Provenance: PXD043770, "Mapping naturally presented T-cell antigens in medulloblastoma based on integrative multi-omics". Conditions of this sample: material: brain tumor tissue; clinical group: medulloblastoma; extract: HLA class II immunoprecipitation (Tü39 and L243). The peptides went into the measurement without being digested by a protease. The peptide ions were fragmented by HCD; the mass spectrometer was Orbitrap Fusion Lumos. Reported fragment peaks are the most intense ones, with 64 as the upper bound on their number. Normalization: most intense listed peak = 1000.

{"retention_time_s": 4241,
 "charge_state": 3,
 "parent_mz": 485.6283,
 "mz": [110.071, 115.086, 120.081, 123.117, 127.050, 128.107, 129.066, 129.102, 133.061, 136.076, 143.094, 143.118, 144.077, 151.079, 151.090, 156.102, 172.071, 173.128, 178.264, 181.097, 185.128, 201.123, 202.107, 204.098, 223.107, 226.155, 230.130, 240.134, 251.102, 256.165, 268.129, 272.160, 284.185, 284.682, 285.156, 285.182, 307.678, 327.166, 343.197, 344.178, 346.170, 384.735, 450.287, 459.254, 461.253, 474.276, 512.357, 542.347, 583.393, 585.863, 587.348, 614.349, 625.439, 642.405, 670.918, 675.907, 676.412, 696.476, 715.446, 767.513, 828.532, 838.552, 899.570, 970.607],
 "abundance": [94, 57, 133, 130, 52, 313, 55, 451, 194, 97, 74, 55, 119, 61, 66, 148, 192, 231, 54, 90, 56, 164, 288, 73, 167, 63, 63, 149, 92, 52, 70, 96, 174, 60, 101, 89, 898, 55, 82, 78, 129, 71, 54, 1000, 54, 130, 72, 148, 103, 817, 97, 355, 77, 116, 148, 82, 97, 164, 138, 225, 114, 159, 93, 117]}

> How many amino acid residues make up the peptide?
16 amino acid residues.

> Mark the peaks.
133.06 -> y2+, 204.10 -> y3+, 459.25 -> y6+, 587.35 -> y7+, 715.45 -> y8+, 828.53 -> y9+, 899.57 -> y10+, 450.29 -> y10++, 970.61 -> y11+, 542.35 -> y12++, 585.86 -> y13++, 642.41 -> y14++, 670.92 -> y15++, 172.07 -> b2+, 285.16 -> b3+, 268.13 -> b3-NH3+, 144.08 -> a2+, 256.17 -> internal-LAA, 272.16 -> internal-SLA, 343.20 -> internal-SLAA

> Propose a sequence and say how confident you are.
NGLSLAALKKALAAGG - almost certain, 99%

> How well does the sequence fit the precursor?
By calculation the m/z is 485.6278, which means an error of +1.0 ppm.